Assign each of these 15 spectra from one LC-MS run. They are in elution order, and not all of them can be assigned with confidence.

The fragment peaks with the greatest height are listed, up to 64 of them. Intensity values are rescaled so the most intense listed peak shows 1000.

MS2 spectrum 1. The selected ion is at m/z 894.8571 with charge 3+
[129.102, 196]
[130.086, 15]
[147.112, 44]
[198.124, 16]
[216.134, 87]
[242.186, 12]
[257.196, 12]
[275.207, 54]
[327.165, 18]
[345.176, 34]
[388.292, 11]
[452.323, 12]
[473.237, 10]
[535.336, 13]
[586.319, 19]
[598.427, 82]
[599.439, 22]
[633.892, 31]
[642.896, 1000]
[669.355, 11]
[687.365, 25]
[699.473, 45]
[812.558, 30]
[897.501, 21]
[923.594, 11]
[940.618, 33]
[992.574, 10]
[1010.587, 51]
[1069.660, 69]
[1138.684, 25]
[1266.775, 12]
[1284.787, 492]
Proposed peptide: SKISVLANTLINPQPITTFQQKIK [35%]
Marked peaks:
m/z 147.112: y1
m/z 388.292: y3
m/z 992.574: y17^2
m/z 216.134: b2
m/z 129.102: y1-H2O
m/z 130.086: y1-NH3
m/z 242.186: y2-H2O
m/z 198.124: b2-H2O
m/z 897.501: b9-NH3
m/z 1010.587: b10-NH3

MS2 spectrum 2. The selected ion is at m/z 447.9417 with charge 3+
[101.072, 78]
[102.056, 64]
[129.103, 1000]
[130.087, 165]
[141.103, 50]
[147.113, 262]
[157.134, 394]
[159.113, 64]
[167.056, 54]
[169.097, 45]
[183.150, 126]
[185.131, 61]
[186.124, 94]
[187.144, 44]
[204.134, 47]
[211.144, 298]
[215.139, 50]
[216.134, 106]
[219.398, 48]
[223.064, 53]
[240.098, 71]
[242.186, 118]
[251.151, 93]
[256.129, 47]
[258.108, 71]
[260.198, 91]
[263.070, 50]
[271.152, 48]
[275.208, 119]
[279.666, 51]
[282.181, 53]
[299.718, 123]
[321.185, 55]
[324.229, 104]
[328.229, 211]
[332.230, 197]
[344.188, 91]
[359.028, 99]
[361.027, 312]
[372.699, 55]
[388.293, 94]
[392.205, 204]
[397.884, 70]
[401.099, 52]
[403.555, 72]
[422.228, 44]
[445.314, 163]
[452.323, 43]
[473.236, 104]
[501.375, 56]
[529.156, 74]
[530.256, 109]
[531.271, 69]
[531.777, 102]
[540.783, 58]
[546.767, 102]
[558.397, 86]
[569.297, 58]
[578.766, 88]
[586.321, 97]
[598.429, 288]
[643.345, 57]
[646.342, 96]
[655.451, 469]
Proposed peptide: SKEQLTPLIK(+57.02)K [70%]
Marked peaks:
m/z 147.113: y1
m/z 332.230: y2
m/z 445.314: y3
m/z 558.397: y4
m/z 655.451: y5
m/z 328.229: y5^2
m/z 216.134: b2
m/z 473.236: b4
m/z 586.321: b5
m/z 344.188: b6^2
m/z 129.103: y1-H2O
m/z 130.087: y1-NH3
m/z 569.297: b5-NH3
m/z 324.229: internal PLI
m/z 101.072: imm. Q
m/z 102.056: imm. E

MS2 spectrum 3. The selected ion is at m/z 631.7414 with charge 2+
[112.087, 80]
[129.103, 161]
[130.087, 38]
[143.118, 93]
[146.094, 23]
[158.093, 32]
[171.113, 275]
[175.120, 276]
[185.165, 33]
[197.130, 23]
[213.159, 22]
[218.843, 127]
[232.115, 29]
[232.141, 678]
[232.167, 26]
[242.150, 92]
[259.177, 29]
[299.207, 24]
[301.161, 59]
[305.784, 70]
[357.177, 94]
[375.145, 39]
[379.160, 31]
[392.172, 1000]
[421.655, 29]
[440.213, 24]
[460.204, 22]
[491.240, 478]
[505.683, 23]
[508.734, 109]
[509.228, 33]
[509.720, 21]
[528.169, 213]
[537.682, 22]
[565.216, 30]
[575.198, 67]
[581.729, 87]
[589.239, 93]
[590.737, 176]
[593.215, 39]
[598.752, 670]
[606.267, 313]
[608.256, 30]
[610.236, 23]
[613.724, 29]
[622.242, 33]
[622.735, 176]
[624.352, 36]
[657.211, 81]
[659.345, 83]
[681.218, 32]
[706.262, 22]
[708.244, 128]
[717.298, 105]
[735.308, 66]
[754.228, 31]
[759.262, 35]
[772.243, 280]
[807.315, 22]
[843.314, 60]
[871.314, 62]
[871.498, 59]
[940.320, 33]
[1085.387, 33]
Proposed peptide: LGADM(+15.99)EDVC(+57.02)GR plus an aluminium ion in place of three protons (+23.958 Da), site not determined [90%]
Marked peaks:
m/z 175.120: y1
m/z 232.141: y2
m/z 392.172: y3
m/z 491.240: y4
m/z 606.267: y5
m/z 735.308: y6
m/z 575.198: y10^2
m/z 171.113: b2
m/z 242.150: b3
m/z 528.169: b5
m/z 657.211: b6
m/z 772.243: b7
m/z 871.314: b8
m/z 158.093: y1-NH3
m/z 375.145: y3-NH3
m/z 589.239: y5-NH3
m/z 717.298: y6-H2O
m/z 537.682: y9-H2O^2
m/z 1085.387: y10-CH4SO
m/z 593.215: b6-CH4SO
m/z 708.244: b7-CH4SO
m/z 754.228: b7-H2O
m/z 807.315: b8-CH4SO
m/z 143.118: a2
m/z 843.314: a8
m/z 622.735: p-H2O^2
m/z 112.087: imm. R-NH3

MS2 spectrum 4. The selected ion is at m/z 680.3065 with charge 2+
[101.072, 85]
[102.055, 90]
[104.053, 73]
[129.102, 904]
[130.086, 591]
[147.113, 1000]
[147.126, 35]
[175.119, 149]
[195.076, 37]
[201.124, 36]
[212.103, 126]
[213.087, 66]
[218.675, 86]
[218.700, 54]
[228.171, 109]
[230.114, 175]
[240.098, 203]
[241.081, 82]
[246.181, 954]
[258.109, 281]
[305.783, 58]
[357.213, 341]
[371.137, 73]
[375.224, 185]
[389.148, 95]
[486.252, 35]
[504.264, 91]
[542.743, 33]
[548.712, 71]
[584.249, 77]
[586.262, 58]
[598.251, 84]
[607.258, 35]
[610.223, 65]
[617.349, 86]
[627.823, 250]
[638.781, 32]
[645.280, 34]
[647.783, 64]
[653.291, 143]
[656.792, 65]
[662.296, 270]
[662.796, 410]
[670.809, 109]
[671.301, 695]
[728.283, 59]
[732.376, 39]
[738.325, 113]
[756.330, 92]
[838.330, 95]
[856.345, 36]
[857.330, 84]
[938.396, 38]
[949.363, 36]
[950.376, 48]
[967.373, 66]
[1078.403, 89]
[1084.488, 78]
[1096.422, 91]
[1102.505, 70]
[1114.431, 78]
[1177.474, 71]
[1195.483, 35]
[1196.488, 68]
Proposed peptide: QEMSKDLEEVK + an aluminium ion in place of three protons (+23.958 Da) (site open) [90%]
Marked peaks:
m/z 147.113: y1
m/z 246.181: y2
m/z 375.224: y3
m/z 504.264: y4
m/z 617.349: y5
m/z 756.330: y6
m/z 1102.505: y9
m/z 258.109: b2
m/z 389.148: b3
m/z 856.345: b7
m/z 1114.431: b9
m/z 607.258: b10^2
m/z 129.102: y1-H2O
m/z 130.086: y1-NH3
m/z 228.171: y2-H2O
m/z 357.213: y3-H2O
m/z 486.252: y4-H2O
m/z 738.325: y6-H2O
m/z 1084.488: y9-H2O
m/z 240.098: b2-H2O
m/z 241.081: b2-NH3
m/z 371.137: b3-H2O
m/z 586.262: b5-H2O
m/z 838.330: b7-H2O
m/z 967.373: b8-H2O
m/z 1096.422: b9-H2O
m/z 548.712: b9-H2O^2
m/z 1195.483: b10-H2O
m/z 598.251: b10-H2O^2
m/z 101.072: a1
m/z 230.114: a2
m/z 671.301: p-H2O^2
m/z 102.055: imm. E
m/z 104.053: imm. M

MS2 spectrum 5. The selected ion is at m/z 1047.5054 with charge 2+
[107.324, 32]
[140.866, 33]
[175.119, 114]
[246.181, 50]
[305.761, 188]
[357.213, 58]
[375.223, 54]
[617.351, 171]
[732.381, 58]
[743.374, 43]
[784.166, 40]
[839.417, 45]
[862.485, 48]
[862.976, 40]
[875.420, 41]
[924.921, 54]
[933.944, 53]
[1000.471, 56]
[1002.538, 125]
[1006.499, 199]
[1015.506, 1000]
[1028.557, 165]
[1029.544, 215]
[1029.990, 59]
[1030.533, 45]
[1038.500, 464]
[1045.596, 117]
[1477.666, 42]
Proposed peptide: (+57.02)-ETEGLRQEM(+15.99)SKDLEEVK [30%]
Marked peaks:
m/z 246.181: y2
m/z 375.223: y3
m/z 617.351: y5
m/z 732.381: y6
m/z 839.417: y14^2
m/z 743.374: b6
m/z 1000.471: b8
m/z 1477.666: b12
m/z 924.921: b15^2
m/z 357.213: y3-H2O
m/z 1015.506: p-CH4SO^2
m/z 1038.500: p-H2O^2

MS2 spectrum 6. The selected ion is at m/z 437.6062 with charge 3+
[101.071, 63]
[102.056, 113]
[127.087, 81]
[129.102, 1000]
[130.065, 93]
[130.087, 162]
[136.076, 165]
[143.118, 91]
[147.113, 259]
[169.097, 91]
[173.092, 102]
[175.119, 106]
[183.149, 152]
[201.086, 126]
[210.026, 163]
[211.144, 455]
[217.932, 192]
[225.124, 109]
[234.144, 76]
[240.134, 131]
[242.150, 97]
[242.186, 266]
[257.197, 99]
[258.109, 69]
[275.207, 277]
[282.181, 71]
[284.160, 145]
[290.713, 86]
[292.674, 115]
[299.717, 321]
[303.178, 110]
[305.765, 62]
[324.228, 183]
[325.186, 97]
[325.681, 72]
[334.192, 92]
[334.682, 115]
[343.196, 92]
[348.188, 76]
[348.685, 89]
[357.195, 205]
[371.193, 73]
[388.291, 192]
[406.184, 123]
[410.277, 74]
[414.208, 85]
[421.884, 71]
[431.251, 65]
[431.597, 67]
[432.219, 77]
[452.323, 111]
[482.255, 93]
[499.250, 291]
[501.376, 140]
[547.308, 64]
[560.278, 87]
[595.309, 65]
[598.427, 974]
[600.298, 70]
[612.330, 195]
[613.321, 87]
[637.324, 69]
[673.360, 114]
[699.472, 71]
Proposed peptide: (+26.02)-SKEQLTPLIKK [90%]
Marked peaks:
m/z 147.113: y1
m/z 275.207: y2
m/z 388.291: y3
m/z 501.376: y4
m/z 598.427: y5
m/z 299.717: y5^2
m/z 699.472: y6
m/z 242.150: b2
m/z 371.193: b3
m/z 499.250: b4
m/z 612.330: b5
m/z 357.195: b6^2
m/z 129.102: y1-H2O
m/z 130.087: y1-NH3
m/z 257.197: y2-H2O
m/z 225.124: b2-NH3
m/z 595.309: b5-NH3
m/z 348.188: b6-H2O^2
m/z 348.685: b6-NH3^2
m/z 343.196: a3
m/z 431.597: p-H2O^3
m/z 324.228: internal PLI
m/z 452.323: internal PLIK
m/z 101.071: imm. Q
m/z 102.056: imm. E

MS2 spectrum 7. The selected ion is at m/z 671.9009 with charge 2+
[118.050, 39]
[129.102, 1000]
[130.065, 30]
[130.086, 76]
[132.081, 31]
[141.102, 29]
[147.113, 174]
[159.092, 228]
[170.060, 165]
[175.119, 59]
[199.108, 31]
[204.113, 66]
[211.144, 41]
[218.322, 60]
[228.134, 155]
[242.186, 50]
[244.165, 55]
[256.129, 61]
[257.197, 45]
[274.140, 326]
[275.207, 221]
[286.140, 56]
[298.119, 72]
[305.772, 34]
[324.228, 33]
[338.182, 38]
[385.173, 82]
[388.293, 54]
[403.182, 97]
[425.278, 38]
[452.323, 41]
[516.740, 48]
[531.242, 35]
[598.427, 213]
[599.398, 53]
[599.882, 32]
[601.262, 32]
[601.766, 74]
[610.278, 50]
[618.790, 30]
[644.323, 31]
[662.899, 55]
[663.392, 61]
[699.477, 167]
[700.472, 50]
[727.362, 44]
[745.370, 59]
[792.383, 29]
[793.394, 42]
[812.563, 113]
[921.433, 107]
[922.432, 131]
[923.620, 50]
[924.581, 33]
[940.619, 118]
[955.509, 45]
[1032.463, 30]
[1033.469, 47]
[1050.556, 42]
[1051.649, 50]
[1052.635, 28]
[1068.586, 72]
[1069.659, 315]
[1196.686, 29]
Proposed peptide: SK(+58.01)EQLTPLIKK [75%]
Marked peaks:
m/z 147.113: y1
m/z 275.207: y2
m/z 388.293: y3
m/z 598.427: y5
m/z 699.477: y6
m/z 812.563: y7
m/z 940.619: y8
m/z 1069.659: y9
m/z 274.140: b2
m/z 403.182: b3
m/z 531.242: b4
m/z 644.323: b5
m/z 745.370: b6
m/z 955.509: b8
m/z 1068.586: b9
m/z 1196.686: b10
m/z 129.102: y1-H2O
m/z 130.086: y1-NH3
m/z 257.197: y2-H2O
m/z 1051.649: y9-H2O
m/z 1052.635: y9-NH3
m/z 256.129: b2-H2O
m/z 385.173: b3-H2O
m/z 727.362: b6-H2O
m/z 662.899: p-H2O^2
m/z 663.392: p-NH3^2
m/z 199.108: internal TP
m/z 211.144: internal PL
m/z 242.186: internal IK
m/z 324.228: internal PLI
m/z 425.278: internal LTPL
m/z 452.323: internal PLIK

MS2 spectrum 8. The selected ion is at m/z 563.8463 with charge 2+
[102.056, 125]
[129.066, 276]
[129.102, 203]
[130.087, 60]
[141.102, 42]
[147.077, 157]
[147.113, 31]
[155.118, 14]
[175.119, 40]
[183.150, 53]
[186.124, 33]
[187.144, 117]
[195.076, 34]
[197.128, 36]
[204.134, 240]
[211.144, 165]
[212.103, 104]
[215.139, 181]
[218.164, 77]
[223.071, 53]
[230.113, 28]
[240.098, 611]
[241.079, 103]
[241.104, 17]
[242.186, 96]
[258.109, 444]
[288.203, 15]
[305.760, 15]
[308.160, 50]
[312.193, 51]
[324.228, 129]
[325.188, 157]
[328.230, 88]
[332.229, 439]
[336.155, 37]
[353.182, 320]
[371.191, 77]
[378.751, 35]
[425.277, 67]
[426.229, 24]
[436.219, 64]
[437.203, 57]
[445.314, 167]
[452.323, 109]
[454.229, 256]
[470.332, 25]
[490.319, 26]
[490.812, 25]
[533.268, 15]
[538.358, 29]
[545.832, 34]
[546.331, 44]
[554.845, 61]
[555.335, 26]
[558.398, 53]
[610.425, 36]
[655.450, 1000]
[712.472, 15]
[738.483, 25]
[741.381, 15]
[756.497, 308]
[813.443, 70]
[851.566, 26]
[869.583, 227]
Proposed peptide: EQLTPLIK(+57.02)K [70%]
Marked peaks:
m/z 147.113: y1
m/z 332.229: y2
m/z 445.314: y3
m/z 558.398: y4
m/z 655.450: y5
m/z 328.230: y5^2
m/z 756.497: y6
m/z 378.751: y6^2
m/z 869.583: y7
m/z 258.109: b2
m/z 371.191: b3
m/z 129.102: y1-H2O
m/z 130.087: y1-NH3
m/z 738.483: y6-H2O
m/z 851.566: y7-H2O
m/z 490.319: y8-H2O^2
m/z 490.812: y8-NH3^2
m/z 240.098: b2-H2O
m/z 241.079: b2-NH3
m/z 353.182: b3-H2O
m/z 454.229: b4-H2O
m/z 102.056: a1
m/z 230.113: a2
m/z 554.845: p-H2O^2
m/z 555.335: p-NH3^2
m/z 183.150: internal PL-CO
m/z 187.144: internal LT-CO
m/z 197.128: internal LT-H2O
m/z 211.144: internal PL
m/z 215.139: internal LT
m/z 312.193: internal LTP
m/z 324.228: internal PLI
m/z 425.277: internal LTPL

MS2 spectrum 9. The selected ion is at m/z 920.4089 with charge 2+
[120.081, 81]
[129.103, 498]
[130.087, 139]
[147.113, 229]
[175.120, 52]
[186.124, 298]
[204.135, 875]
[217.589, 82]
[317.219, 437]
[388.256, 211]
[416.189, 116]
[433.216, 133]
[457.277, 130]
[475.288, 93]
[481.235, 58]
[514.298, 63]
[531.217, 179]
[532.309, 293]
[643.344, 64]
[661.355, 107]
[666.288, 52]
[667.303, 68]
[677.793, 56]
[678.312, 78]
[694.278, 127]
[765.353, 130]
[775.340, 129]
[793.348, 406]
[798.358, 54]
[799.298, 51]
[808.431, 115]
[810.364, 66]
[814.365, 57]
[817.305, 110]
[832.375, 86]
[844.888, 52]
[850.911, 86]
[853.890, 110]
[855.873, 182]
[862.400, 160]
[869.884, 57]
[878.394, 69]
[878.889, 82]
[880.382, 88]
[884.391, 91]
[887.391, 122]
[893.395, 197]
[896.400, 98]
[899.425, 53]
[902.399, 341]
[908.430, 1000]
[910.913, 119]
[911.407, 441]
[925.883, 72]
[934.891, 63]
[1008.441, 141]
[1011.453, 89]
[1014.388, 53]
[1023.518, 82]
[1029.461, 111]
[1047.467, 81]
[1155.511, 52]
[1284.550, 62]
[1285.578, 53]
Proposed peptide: DSGRDYVSQFEGSALGK with an aluminium ion in place of three protons (+23.958 Da) (unlocalised) [90%]
Marked peaks:
m/z 147.113: y1
m/z 204.135: y2
m/z 317.219: y3
m/z 388.256: y4
m/z 475.288: y5
m/z 532.309: y6
m/z 832.375: y8
m/z 1047.467: y10
m/z 416.189: b4
m/z 531.217: b5
m/z 694.278: b6
m/z 793.348: b7
m/z 880.382: b8
m/z 1008.441: b9
m/z 1155.511: b10
m/z 129.103: y1-H2O
m/z 130.087: y1-NH3
m/z 186.124: y2-H2O
m/z 457.277: y5-H2O
m/z 514.298: y6-H2O
m/z 667.303: y7-H2O
m/z 814.365: y8-H2O
m/z 1029.461: y10-H2O
m/z 853.890: y16-H2O^2
m/z 775.340: b7-H2O
m/z 666.288: a6
m/z 765.353: a7
m/z 911.407: p-H2O^2
m/z 120.081: imm. F

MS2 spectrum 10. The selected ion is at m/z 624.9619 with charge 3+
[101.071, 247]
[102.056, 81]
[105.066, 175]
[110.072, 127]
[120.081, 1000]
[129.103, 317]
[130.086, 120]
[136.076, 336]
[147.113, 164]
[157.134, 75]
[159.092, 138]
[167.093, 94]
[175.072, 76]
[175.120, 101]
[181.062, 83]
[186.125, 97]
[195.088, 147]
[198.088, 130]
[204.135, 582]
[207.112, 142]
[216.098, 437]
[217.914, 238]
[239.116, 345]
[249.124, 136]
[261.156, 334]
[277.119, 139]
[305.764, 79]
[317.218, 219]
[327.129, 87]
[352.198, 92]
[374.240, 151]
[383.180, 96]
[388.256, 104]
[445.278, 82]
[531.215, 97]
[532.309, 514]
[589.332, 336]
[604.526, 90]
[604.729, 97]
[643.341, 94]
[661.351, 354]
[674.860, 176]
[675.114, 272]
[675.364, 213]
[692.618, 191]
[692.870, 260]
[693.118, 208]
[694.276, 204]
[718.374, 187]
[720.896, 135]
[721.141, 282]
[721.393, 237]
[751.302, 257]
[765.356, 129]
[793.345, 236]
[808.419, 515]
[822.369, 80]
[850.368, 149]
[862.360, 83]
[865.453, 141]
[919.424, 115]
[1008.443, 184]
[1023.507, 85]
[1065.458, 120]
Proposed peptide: unidentified

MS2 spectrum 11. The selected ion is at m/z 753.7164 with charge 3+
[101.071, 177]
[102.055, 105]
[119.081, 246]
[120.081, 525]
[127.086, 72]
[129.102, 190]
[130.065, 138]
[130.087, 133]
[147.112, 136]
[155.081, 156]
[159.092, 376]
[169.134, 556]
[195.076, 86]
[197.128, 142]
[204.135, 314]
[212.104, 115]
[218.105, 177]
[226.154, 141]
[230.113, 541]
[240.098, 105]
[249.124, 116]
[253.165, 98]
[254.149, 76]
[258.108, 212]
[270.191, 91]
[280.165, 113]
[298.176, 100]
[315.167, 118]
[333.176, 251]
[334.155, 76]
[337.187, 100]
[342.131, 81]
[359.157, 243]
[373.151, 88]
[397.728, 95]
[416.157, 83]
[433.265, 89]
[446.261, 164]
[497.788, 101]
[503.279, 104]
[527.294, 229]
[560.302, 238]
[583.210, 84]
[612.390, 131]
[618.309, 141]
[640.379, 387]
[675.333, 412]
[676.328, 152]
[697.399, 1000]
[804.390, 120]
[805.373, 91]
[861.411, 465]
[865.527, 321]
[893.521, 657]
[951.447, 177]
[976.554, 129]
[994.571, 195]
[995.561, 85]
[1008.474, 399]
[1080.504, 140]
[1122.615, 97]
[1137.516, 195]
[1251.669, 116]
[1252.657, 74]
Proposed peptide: LREQLGPVTQEFWDNLE(+57.02)K [75%]
Marked peaks:
m/z 147.112: y1
m/z 333.176: y2
m/z 446.261: y3
m/z 560.302: y4
m/z 675.333: y5
m/z 861.411: y6
m/z 1008.474: y7
m/z 1137.516: y8
m/z 270.191: b2
m/z 527.294: b4
m/z 640.379: b5
m/z 697.399: b6
m/z 397.728: b7^2
m/z 893.521: b8
m/z 994.571: b9
m/z 497.788: b9^2
m/z 1122.615: b10
m/z 1251.669: b11
m/z 129.102: y1-H2O
m/z 130.087: y1-NH3
m/z 315.167: y2-H2O
m/z 253.165: b2-NH3
m/z 127.086: b2-NH3^2
m/z 976.554: b9-H2O
m/z 865.527: a8
m/z 155.081: internal GP
m/z 169.134: internal PV-CO
m/z 197.128: internal PV
m/z 212.104: internal TQ-H2O
m/z 230.113: internal TQ
m/z 240.098: internal EQ-H2O
m/z 254.149: internal GPV
m/z 258.108: internal EQ
m/z 280.165: internal PVT-H2O
m/z 298.176: internal PVT
m/z 334.155: internal FW
m/z 359.157: internal TQE
m/z 416.157: internal WDN
m/z 101.071: imm. Q
m/z 102.055: imm. E
m/z 120.081: imm. F
m/z 159.092: imm. W

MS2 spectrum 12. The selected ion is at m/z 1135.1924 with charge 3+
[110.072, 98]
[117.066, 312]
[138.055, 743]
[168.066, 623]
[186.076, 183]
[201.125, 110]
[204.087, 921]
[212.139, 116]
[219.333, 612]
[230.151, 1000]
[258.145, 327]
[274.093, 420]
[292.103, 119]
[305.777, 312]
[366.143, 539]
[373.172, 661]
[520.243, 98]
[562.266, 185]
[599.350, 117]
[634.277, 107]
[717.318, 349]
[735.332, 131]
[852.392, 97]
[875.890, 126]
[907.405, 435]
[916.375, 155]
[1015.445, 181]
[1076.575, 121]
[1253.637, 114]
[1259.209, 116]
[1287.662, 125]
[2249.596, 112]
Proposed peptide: (+57.02)-SLDFNTLVDNISVDPETGDLWVGC(+57.02)HPNGM(+15.99)K [35%]
Marked peaks:
m/z 562.266: y5
m/z 916.375: y8
m/z 1015.445: y9
m/z 907.405: y16^2
m/z 258.145: b2
m/z 373.172: b3
m/z 520.243: b4
m/z 634.277: b5
m/z 735.332: b6
m/z 717.318: b6-H2O
m/z 117.066: a1
m/z 230.151: a2
m/z 201.125: internal IS
m/z 110.072: imm. H

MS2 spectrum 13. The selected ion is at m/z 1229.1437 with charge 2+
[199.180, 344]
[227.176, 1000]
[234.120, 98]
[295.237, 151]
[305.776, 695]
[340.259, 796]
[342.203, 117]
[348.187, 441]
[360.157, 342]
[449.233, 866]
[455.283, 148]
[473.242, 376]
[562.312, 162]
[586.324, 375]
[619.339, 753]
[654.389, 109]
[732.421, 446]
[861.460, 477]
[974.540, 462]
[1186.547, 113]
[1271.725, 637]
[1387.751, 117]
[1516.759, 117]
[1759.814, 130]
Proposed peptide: none found

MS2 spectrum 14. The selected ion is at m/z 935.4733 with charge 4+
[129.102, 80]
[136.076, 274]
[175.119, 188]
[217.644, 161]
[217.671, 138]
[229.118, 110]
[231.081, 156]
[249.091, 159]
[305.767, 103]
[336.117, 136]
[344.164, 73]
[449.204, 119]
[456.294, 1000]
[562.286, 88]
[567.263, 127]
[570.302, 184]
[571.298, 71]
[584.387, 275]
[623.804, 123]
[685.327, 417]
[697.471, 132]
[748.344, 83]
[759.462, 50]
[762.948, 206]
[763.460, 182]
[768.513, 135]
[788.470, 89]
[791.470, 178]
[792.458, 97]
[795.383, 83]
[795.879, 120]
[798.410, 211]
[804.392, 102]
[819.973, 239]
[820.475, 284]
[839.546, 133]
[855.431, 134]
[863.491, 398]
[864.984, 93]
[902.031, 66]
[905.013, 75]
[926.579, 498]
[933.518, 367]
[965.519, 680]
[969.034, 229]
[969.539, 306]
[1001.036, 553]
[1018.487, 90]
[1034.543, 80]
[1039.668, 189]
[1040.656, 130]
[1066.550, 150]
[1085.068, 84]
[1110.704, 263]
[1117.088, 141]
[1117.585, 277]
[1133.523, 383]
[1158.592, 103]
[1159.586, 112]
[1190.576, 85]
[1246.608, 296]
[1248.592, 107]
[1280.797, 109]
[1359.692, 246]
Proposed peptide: GRDGAIDLGYDLLM(+15.99)TMAGMSGGPM(+31.99)GLAISAALKPALR [45%]; GRDGAIDLGYDLLM(+15.99)TMAGM(+31.99)SGGPMGLAISAALKPALR [35%]
Marked peaks under the best match:
m/z 175.119: y1
m/z 456.294: y4
m/z 584.387: y5
m/z 697.471: y6
m/z 768.513: y7
m/z 839.546: y8
m/z 926.579: y9
m/z 1039.668: y10
m/z 1110.704: y11
m/z 1280.797: y13
m/z 965.519: y20^2
m/z 1001.036: y21^2
m/z 1066.550: y22^2
m/z 1117.088: y23^2
m/z 570.302: b6
m/z 685.327: b7
m/z 798.410: b8
m/z 855.431: b9
m/z 1018.487: b10
m/z 1133.523: b11
m/z 567.263: b11^2
m/z 1246.608: b12
m/z 623.804: b12^2
m/z 1359.692: b13
m/z 804.392: b15^2
m/z 795.383: b15-H2O^2
m/z 795.879: b15-NH3^2
m/z 229.118: internal ID
m/z 231.081: internal M(+15.99)T-H2O
m/z 249.091: internal M(+15.99)T
m/z 336.117: internal GYD
m/z 449.204: internal DLGY
m/z 136.076: imm. Y
m/z 1117.585: y23^2+i

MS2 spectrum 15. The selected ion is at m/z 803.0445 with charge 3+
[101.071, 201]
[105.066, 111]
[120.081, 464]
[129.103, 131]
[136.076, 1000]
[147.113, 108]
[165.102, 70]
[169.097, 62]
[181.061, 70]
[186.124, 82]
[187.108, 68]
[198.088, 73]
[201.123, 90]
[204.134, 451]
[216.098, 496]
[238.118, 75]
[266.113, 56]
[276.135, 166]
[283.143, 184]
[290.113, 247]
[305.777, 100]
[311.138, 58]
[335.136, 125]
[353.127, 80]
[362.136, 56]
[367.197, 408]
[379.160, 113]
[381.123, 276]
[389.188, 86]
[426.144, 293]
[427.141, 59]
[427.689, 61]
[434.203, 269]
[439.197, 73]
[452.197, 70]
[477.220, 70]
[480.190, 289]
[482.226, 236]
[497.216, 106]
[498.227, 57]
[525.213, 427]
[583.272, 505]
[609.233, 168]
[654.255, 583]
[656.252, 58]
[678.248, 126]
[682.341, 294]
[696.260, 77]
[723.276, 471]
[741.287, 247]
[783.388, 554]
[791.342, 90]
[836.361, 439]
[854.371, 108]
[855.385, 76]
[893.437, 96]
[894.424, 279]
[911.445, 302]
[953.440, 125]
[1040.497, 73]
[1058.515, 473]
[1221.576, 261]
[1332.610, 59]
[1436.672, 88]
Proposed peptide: E(+57.02)PC(+57.02)VESLVSQYFQTVTDYGK [55%]; (+57.02)-EPC(+57.02)VESLVSQYFQTVTDYGK [15%]
Marked peaks under the best match:
m/z 147.113: y1
m/z 204.134: y2
m/z 367.197: y3
m/z 482.226: y4
m/z 583.272: y5
m/z 682.341: y6
m/z 783.388: y7
m/z 911.445: y8
m/z 1058.515: y9
m/z 1221.576: y10
m/z 1436.672: y12
m/z 129.103: y1-H2O
m/z 186.124: y2-H2O
m/z 187.108: y2-NH3
m/z 893.437: y8-H2O
m/z 894.424: y8-NH3
m/z 1040.497: y9-H2O
m/z 1332.610: y11-NH3
m/z 266.113: b2-H2O
m/z 426.144: b3-H2O
m/z 525.213: b4-H2O
m/z 654.255: b5-H2O
m/z 741.287: b6-H2O
m/z 854.371: b7-H2O
m/z 953.440: b8-H2O
m/z 198.088: internal SQ-H2O
m/z 201.123: internal SL
m/z 216.098: internal SQ
m/z 276.135: internal FQ
m/z 283.143: internal YF-CO
m/z 311.138: internal YF
m/z 379.160: internal SQY
m/z 439.197: internal QYF
m/z 101.071: imm. Q
m/z 120.081: imm. F
m/z 136.076: imm. Y

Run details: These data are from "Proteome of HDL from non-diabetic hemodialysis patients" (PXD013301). Sampled organism(s): Homo sapiens. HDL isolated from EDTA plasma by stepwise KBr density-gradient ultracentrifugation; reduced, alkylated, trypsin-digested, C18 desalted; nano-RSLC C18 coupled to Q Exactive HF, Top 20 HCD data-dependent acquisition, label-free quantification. The sample: material: HDL from plasma; clinical group: hemodialysis, non-diabetic. The sample was digested using trypsin.